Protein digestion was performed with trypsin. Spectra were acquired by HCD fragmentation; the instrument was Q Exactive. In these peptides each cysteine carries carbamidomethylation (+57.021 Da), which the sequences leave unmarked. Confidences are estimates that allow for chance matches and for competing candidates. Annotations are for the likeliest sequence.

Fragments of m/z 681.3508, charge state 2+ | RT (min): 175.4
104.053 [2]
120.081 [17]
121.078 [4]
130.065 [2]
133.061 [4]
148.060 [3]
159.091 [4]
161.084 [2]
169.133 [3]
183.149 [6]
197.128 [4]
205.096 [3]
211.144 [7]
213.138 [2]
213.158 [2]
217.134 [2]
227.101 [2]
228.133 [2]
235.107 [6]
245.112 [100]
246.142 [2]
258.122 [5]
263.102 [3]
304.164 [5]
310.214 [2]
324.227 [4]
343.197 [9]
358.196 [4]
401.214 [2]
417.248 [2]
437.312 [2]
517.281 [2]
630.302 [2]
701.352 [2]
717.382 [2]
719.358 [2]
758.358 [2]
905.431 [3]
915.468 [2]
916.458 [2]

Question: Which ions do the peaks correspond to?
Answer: 148.060 (y1), 245.112 (y2), 358.196 (y3), 258.122 (b2), 630.302 (b6), 758.358 (b8), 905.431 (b9), 227.101 (y2-H2O), 183.149 (internal-LP-CO), 205.096 (internal-GF), 211.144 (internal-LP), 213.158 (internal-VL), 304.164 (internal-GFV), 310.214 (internal-VLP), 417.248 (internal-GFVL), 104.053 (imm. M), 120.081 (imm. F), 159.091 (imm. W)

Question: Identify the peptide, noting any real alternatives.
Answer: WAMLGAAGFVLPE [99%]

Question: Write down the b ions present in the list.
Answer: b2, b6, b8 and b9.

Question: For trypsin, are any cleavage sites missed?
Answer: There are none.